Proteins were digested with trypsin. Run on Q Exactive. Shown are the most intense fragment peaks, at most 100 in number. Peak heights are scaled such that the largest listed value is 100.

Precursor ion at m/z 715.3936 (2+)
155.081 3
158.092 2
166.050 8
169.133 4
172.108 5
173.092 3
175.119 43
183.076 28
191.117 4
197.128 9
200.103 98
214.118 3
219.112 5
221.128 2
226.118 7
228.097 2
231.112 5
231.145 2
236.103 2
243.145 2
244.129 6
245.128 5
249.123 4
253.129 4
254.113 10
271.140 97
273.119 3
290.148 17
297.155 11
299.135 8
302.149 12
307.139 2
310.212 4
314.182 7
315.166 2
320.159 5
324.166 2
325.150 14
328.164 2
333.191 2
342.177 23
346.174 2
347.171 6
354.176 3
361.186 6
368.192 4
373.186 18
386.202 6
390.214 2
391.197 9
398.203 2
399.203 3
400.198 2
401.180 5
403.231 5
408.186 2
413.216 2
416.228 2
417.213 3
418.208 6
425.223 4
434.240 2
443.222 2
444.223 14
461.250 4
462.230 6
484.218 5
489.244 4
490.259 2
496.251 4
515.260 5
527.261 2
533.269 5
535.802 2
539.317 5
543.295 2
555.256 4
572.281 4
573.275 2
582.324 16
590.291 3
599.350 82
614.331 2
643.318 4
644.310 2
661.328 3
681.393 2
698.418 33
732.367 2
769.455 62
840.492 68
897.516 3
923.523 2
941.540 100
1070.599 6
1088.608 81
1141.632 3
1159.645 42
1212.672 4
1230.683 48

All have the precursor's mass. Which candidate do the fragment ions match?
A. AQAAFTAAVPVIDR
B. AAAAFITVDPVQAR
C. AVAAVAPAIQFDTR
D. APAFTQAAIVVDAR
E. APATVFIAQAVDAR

A (AQAAFTAAVPVIDR).

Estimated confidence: 99%
Ions assigned:
175.119	y1
290.148	y2
403.231	y3
599.350	y5
698.418	y6
769.455	y7
840.492	y8
941.540	y9
1088.608	y10
1159.645	y11
1230.683	y12
200.103	b2
271.140	b3
342.177	b4
489.244	b5
590.291	b6
661.328	b7
732.367	b8
158.092	y1-NH3
273.119	y2-NH3
386.202	y3-NH3
582.324	y5-NH3
681.393	y6-NH3
923.523	y9-H2O
1070.599	y10-H2O
535.802	y10-H2O^2
1141.632	y11-H2O
1212.672	y12-H2O
183.076	b2-NH3
253.129	b3-H2O
254.113	b3-NH3
324.166	b4-H2O
325.150	b4-NH3
572.281	b6-H2O
643.318	b7-H2O
172.108	a2
243.145	a3
314.182	a4
461.250	a5
155.081	int(TA-H2O)
169.133	int(VP-CO)
173.092	int(TA)
191.117	int(AF-CO)
197.128	int(VP)
219.112	int(AF)
221.128	int(FT-CO)
226.118	int(TAA-H2O)
231.112	int(FT-H2O)
244.129	int(TAA)
249.123	int(FT)
302.149	int(AFT-H2O)
310.212	int(PVI)
320.159	int(AFT)
391.197	int(AAFT)
418.208	int(QAAF)